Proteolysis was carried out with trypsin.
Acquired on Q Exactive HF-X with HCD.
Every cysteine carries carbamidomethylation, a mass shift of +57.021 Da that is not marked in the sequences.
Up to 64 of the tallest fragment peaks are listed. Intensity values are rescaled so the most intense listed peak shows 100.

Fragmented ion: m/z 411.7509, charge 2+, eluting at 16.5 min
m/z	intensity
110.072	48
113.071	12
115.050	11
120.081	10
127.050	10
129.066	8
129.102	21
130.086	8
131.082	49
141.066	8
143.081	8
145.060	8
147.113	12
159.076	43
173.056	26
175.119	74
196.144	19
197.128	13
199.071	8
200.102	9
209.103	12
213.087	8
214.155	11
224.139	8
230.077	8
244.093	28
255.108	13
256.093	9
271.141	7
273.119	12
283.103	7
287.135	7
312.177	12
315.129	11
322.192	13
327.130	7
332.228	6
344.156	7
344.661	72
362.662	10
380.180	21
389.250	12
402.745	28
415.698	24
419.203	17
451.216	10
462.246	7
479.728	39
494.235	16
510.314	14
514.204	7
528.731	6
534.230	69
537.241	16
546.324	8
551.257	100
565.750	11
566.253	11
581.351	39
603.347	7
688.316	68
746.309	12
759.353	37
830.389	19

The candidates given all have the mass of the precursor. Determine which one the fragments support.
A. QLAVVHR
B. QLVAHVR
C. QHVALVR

Option A.

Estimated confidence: 0.98
Annotation: 110.072 immonium H, 175.119 y1, 214.155 a2, 224.139 b2-H2O, 312.177 y2, 402.745 prec-H2O++, 510.314 y4, 581.351 y5
Likely co-fragmented peptide: TGNGAAAHGGFDR (3+, m/z 410.86): 159.076 b2, 273.119 b3, 494.235 y4, 551.257 y5, 688.316 y6, 759.353 y7, 830.389 y8